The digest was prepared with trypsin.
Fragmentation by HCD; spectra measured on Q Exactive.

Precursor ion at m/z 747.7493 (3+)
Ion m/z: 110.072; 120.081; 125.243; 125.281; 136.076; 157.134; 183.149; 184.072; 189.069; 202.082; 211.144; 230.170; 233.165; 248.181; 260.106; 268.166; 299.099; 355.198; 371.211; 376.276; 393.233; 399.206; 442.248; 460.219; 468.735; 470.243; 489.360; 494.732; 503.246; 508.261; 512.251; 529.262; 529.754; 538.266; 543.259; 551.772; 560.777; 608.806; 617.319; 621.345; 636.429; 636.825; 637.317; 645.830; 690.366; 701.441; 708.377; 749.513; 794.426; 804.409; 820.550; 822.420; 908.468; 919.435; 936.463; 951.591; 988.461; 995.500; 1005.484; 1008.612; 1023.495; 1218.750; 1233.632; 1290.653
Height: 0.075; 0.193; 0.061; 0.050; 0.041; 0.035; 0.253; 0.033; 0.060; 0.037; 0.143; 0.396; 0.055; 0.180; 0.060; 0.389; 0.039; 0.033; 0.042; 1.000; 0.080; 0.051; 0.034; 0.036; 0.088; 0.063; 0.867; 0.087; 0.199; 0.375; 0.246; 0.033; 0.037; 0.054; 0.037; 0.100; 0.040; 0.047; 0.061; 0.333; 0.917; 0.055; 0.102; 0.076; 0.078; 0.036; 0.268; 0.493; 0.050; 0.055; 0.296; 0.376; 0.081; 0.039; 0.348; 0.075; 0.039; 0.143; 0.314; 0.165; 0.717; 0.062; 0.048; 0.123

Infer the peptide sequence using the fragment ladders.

Precursor m/z 747.7493 at 3+ works out to 2240.226 Da neutral mass.

y ladder from the C-terminus, baseline water + proton = 19.018:
y1 376.276: +357.258 = K(+229.16)
y2 489.360: +113.084 = L/I
y3 636.429: +147.069 = F
y4 749.513: +113.084 = L/I
y5 820.550: +71.037 = A
y6 951.591: +131.041 = M
y7 1008.612: +57.021 = G
y9 1218.750: +210.138 = possibly L/I + P
The whole peptide (MH+) lies 1022.48 above the last y ion, matching an open gap

b ions in order from the N-terminus, measured from a proton (1.007):
b1 393.233: +392.226 = Y with the terminal +229.16
b2 508.261: +115.028 = D
b3 621.345: +113.084 = L/I
b4 708.377: +87.032 = S
b5 822.420: +114.043 = N
b6 936.463: +114.043 = N
b7 1023.495: +87.032 = S
b9 1233.632: +210.137 = possibly L/I + P
b10 1290.653: +57.021 = G

These steps get as far as [+229.1629]-YDLSNNS<210.137>GMALFLK[+229.1629], leaving the gaps open. Read L as L or I.

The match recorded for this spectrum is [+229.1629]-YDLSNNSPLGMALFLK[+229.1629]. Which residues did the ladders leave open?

- PL: calculated 210.137, observed 210.137
Its calculated mass is 2240.228 Da, and the precursor gives 2240.226.

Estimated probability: 0.99
Identified fragments: 376.276 = y1 | 489.360 = y2 | 636.429 = y3 | 749.513 = y4 | 820.550 = y5 | 951.591 = y6 | 1008.612 = y7 | 1218.750 = y9 | 393.233 = b1 | 508.261 = b2 | 621.345 = b3 | 708.377 = b4 | 822.420 = b5 | 936.463 = b6 | 1023.495 = b7 | 1233.632 = b9 | 1290.653 = b10 | 690.366 = b4-H2O | 804.409 = b5-H2O | 919.435 = b6-NH3 | 1005.484 = b7-H2O | 794.426 = a5 | 908.468 = a6 | 995.500 = a7 | 183.149 = PL-CO internal | 184.072 = SN-H2O internal | 189.069 = GM internal | 202.082 = SN internal | 211.144 = PL internal | 260.106 = GMA internal | 268.166 = PLG internal | 355.198 = SPLG internal | 399.206 = PLGM internal | 470.243 = PLGMA internal | 120.081 = immonium F | 136.076 = immonium Y | 230.170 = whole tag